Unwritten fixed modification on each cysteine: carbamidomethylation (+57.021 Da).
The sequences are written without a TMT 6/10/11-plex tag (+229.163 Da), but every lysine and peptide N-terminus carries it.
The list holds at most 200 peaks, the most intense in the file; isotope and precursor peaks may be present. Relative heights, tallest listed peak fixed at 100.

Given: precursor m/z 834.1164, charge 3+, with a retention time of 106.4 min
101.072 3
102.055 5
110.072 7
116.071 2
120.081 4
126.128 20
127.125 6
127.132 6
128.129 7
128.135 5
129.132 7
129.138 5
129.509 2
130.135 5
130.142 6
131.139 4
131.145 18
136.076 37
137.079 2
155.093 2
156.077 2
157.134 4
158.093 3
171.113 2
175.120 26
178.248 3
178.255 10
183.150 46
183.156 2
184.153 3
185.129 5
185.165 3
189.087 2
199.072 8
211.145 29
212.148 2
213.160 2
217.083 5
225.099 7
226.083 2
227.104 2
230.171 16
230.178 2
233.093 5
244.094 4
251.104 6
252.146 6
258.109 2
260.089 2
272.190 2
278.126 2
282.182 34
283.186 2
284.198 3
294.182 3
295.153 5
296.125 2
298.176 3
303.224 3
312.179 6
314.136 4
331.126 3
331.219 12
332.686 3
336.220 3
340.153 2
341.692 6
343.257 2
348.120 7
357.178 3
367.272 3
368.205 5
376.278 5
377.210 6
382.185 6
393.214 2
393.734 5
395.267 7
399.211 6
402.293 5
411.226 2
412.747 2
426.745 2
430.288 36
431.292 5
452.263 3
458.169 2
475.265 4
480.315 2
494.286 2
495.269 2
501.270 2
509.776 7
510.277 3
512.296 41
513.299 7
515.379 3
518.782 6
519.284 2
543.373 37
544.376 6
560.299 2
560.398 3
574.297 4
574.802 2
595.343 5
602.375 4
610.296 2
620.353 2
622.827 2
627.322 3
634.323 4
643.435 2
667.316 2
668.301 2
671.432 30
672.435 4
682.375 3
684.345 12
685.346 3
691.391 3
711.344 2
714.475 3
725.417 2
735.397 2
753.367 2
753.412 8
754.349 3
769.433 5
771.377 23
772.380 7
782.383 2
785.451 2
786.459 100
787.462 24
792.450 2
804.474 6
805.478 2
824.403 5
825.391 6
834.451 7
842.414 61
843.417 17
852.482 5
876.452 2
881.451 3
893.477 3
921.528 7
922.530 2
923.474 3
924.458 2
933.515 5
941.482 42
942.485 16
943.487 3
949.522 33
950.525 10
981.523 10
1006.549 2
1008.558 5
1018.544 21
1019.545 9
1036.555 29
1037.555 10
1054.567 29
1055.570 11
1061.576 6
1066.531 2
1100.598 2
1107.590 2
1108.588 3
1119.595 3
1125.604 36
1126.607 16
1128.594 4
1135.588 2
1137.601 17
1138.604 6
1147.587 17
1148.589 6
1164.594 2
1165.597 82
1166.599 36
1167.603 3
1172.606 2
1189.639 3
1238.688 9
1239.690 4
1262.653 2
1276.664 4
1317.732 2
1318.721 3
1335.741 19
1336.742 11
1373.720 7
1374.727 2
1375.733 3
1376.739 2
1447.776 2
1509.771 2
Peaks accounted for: 175.120 = y1+, 312.179 = y2+, 399.211 = y3+, 512.296 = y4+, 627.322 = y5+, 684.345 = y6+, 771.377 = y7+, 842.414 = y8+, 941.482 = y9+, 1054.567 = y10+, 1125.604 = y11+, 1238.688 = y12+, 1335.741 = y13+, 331.219 = b1+, 430.288 = b2+, 543.373 = b3+, 671.432 = b4+, 786.459 = b5+, 949.522 = b6+, 1036.555 = b7+, 1165.597 = b8+, 1262.653 = b9+, 1375.733 = b10+, 158.093 = y1-NH3+, 295.153 = y2-NH3+, 382.185 = y3-NH3+, 494.286 = y4-H2O+, 495.269 = y4-NH3+, 610.296 = y5-NH3+, 667.316 = y6-NH3+, 753.367 = y7-H2O+, 754.349 = y7-NH3+, 824.403 = y8-H2O+, 825.391 = y8-NH3+, 923.474 = y9-H2O+, 924.458 = y9-NH3+, 518.782 = y10-H2O++, 1107.590 = y11-H2O+, 1108.588 = y11-NH3+, 1317.732 = y13-H2O+, 1318.721 = y13-NH3+, 769.433 = b5-NH3+, 1018.544 = b7-H2O+, 1147.587 = b8-H2O+, 303.224 = a1+, 402.293 = a2+, 515.379 = a3+, 643.435 = a4+, 921.528 = a6+, 1008.558 = a7+, 1137.601 = a8+, 157.134 = internal IA-CO, 171.113 = internal VA, 183.150 = internal PI-CO, 185.129 = internal IA, 185.165 = internal VL-CO, 189.087 = internal SE-CO, 199.072 = internal SE-H2O, 211.145 = internal PI, 213.160 = internal VL, 217.083 = internal SE, 225.099 = internal SH, 227.104 = internal EP, 233.093 = internal YS-H2O, 244.094 = internal QD, 251.104 = internal YS, 260.089 = internal SGD, 282.182 = internal PIA, 284.198 = internal ALV, 296.125 = internal SEP-H2O, 314.136 = internal SEP, 331.126 = internal ASGD, 357.178 = internal LQD, 395.267 = internal PIAL, 411.226 = internal EPIA, 101.072 = immonium Q, 102.055 = immonium E, 110.072 = immonium H, 136.076 = immonium Y, 230.171 = cleaved tag, 126.128 = reporter, 127.125 = reporter, 127.132 = reporter, 128.129 = reporter, 128.135 = reporter, 129.132 = reporter, 129.138 = reporter, 130.135 = reporter, 130.142 = reporter, 131.139 = reporter, 131.145 = reporter, 137.079 = immonium Y M+1, 184.153 = internal PI-CO M+1, 212.148 = internal PI M+1, 283.186 = internal PIA M+1, 431.292 = b2+ M+1, 513.299 = y4+ M+1, 519.284 = y10-H2O++ M+1, 544.376 = b3+ M+1, 672.435 = b4+ M+1, 685.346 = y6+ M+1, 772.380 = y7+ M+1, 787.462 = b5+ M+1, 843.417 = y8+ M+1, 922.530 = a6+ M+1, 942.485 = y9+ M+1, 943.487 = y9+ M+2, 950.525 = b6+ M+1, 1019.545 = b7-H2O+ M+1, 1037.555 = b7+ M+1, 1055.570 = y10+ M+1, 1126.607 = y11+ M+1, 1138.604 = a8+ M+1, 1148.589 = b8-H2O+ M+1, 1166.599 = b8+ M+1, 1167.603 = b8+ M+2, 1239.690 = y12+ M+1, 1336.742 = y13+ M+1, 1376.739 = b10+ M+1
Hits:
  TVLQDYSEPIALVASGDLSHR 99%
Modifications: only the fixed ones
Formula: C107[13C]4H179N28[15N]O36
Calculated monoisotopic mass: 2499.3172 Da
Precursor error: +4.1 ppm
Share of listed intensity explained: 84%
Bond coverage: 20 of 20
From protein: AMMECR1 domain protein (Dhaf_2680, B8FW94)
Species: Desulfitobacterium hafniense
Observed mass: 2499.327 Da
Order not shown by the fragments: none

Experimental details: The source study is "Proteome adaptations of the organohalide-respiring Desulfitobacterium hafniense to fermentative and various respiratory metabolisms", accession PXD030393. The material is from Desulfitobacterium hafniense DCB-2. The peptides come from proteins digested with trypsin. Recorded with HCD fragmentation (instrument: Orbitrap Fusion Lumos).